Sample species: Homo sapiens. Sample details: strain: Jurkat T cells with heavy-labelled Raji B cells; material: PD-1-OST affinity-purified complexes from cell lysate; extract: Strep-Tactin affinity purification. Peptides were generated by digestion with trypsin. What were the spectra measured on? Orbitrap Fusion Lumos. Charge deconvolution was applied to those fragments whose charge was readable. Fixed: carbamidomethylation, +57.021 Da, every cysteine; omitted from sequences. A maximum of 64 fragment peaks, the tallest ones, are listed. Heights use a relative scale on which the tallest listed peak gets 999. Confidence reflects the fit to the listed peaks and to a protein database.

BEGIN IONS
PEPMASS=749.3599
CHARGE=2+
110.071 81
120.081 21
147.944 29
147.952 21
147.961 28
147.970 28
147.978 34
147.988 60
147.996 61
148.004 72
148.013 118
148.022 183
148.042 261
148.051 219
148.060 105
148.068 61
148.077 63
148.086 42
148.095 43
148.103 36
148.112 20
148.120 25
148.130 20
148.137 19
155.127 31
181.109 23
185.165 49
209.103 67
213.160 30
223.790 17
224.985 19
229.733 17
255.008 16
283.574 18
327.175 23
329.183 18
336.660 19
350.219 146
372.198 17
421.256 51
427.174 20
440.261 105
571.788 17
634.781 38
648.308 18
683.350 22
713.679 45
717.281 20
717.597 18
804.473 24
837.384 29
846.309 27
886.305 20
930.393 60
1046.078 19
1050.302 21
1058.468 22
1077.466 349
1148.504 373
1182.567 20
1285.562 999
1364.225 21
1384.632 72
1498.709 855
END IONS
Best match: IVHAFDMEDLGDK[Label:13C(6)15N(2)]
P(correct): 0.99
Molecular formula: C59[13C]6H100N14[15N]2O22S | Precursor mass error: -0.6 ppm | Protein match: CDGSH iron-sulfur domain-containing protein 1 (CISD1, Q9NZ45) | Organism: Homo sapiens | Neutral mass: 1496.705 Da | Residues the ladder does not order: M7-D9, G11-D12
Fragment matches:
110.071 immonium H
120.081 immonium F
155.127 y(1)
181.109 internal HA-CO
185.165 a(2)
209.103 internal HA
213.160 b(2)
327.175 y(3)
350.219 b(3)
421.256 b(4)
440.261 y(4)
683.350 b(6)
930.393 y(8)
1058.468 b(9)
1077.466 y(9)
1148.504 y(10)
1285.562 y(11)
1384.632 y(12)